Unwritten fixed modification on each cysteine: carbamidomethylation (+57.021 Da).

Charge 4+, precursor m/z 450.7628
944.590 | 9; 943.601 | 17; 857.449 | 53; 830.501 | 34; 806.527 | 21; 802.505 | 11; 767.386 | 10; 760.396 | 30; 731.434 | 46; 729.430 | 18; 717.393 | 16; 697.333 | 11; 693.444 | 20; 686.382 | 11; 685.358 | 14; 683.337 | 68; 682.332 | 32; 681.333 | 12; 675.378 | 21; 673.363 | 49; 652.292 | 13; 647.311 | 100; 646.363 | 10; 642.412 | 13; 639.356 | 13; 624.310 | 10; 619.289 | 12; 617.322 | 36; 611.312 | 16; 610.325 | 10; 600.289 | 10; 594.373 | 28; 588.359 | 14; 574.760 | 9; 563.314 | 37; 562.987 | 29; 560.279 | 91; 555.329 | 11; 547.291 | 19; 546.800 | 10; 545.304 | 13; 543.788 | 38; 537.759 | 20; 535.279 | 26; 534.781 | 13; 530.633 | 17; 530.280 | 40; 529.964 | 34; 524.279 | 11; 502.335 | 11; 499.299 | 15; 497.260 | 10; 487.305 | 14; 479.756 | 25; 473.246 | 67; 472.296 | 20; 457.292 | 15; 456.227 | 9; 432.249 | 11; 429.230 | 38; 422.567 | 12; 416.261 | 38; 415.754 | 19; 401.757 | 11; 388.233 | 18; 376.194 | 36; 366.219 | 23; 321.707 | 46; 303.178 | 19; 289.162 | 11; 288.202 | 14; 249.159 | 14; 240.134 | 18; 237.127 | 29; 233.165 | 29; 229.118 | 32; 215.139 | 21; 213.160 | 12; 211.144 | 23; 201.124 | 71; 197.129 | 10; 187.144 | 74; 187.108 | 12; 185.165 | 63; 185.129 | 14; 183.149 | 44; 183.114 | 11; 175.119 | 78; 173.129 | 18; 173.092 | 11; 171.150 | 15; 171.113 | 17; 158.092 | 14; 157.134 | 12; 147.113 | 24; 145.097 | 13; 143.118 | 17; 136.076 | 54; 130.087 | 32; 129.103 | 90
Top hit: LVQRPVIHPLSSPSNR
Reliability: very high
Calculated monoisotopic mass: 1799.0166 Da
Error: +3.0 ppm
Explained intensity: 30%
Cleavages seen: 13 of 15
From protein: Cytosolic arginine sensor for mTORC1 subunit 2 (CASTOR2, A6NHX0)
Interpreted peaks: 175.119 y1, 289.162 y2, 376.194 y3, 473.246 y4, 237.127 y4++, 560.279 y5, 647.311 y6, 760.396 y7, 857.449 y8, 429.230 y8++, 529.964 y14+++, 562.987 y15+++, 213.160 b2, 594.373 b5, 693.444 b6, 806.527 b7, 472.296 b8++, 158.092 y1-NH3, 185.165 a2

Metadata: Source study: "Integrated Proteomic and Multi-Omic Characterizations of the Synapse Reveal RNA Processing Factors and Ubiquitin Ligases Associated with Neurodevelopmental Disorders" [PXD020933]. The study's record names Homo sapiens and Mus musculus. Conditions of this sample: strain: hiPSC-derived induced neurons; material: induced neurons; time: 3 weeks; extract: postsynaptic density fraction. Proteins were cut into peptides with trypsin. Fragmentation: HCD; instrument: Q Exactive.